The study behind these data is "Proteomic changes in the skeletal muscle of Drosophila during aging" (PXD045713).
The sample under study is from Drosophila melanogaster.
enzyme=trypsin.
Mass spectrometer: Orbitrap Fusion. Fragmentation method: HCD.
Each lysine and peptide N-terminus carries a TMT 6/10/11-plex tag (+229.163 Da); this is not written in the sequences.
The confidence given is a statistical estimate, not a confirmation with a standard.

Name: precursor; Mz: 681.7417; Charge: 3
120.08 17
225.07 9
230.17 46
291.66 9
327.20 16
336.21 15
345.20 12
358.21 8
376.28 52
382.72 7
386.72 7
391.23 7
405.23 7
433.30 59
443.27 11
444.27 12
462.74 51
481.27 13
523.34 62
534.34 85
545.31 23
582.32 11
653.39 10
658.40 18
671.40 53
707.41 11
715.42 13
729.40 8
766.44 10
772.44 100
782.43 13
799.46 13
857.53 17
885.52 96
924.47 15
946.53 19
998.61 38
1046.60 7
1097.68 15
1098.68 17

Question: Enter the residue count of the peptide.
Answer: It contains 15 residues.

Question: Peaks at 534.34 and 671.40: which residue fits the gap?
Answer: The two peaks differ by 137.06; this matches histidine (H), residue mass 137.06.

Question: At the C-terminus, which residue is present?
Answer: K (lysine).

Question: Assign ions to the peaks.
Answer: 120.08 is F immonium | 230.17 is whole tag | 327.20 is y(4)-H2O++ | 336.21 is y(4)++ | 345.20 is b(1) | 376.28 is y(1) | 391.23 is y(5)-H2O++ | 433.30 is y(2) | 444.27 is b(2) | 534.34 is y(3) | 545.31 is b(3) | 653.39 is y(4)-H2O | 658.40 is b(4) | 671.40 is y(4) | 715.42 is b(5) | 772.44 is b(6) | 782.43 is y(5)-NH3 | 799.46 is y(5) | 857.53 is a(7) | 885.52 is b(7) | 946.53 is y(6) | 998.61 is b(8) | 1097.68 is b(9) | 1098.68 is b(9) isotope

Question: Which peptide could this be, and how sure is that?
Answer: DVTIGGIIVFQHTGK
P(correct): 0.90

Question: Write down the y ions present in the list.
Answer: y1, y2, y3, y4, y5 and y6.